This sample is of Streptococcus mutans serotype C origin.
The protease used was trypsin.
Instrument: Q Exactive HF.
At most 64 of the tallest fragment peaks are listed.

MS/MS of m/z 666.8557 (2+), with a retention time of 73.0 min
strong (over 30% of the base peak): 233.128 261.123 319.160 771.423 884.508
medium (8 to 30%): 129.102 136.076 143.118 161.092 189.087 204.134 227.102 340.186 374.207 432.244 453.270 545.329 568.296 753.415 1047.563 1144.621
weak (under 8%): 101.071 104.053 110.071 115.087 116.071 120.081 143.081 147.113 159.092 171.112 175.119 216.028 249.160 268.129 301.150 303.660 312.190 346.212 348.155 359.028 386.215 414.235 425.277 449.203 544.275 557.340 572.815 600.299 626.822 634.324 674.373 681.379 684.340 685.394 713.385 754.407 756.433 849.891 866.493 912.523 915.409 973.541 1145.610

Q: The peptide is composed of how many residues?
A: 12 residues long.

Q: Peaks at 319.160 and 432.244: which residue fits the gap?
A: Gap of 113.084 observed, consistent with residue mass 113.084 for leucine or isoleucine (L/I).

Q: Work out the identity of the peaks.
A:
147.11	y1 +K
204.13	y2 +G
319.16	y3 +N[Deamidated]
432.24	y4 +I
545.33	y5 +I
674.37	y6 +E
771.42	y7 +P
386.22	y7 2+
884.51	y8 +L
1047.56	y9 +Y
1144.62	y10 +P
572.82	y10 2+
189.09	b2 +TS
449.20	b4 +PY
129.10	y1-H2O
301.15	y3-H2O
414.24	y4-H2O
753.42	y7-H2O
866.49	y8-H2O
268.13	b3-H2O
544.28	b5-H2O
161.09	a2
227.10	internal PE
233.13	internal PY-CO
261.12	internal PY
340.19	internal LPE
348.16	internal SPY
374.21	internal PYL
453.27	internal LPEI
568.30	internal PEIIN[Deamidated]
600.30	internal PYLPE
713.39	internal PYLPEI
136.08	imm(Y)

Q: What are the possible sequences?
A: {"TSPYLPEIIN[Deamidated]GK": "99%"}

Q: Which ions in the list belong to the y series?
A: y1, y2, y3, y4, y5, y6, y7, y8, y9 and y10.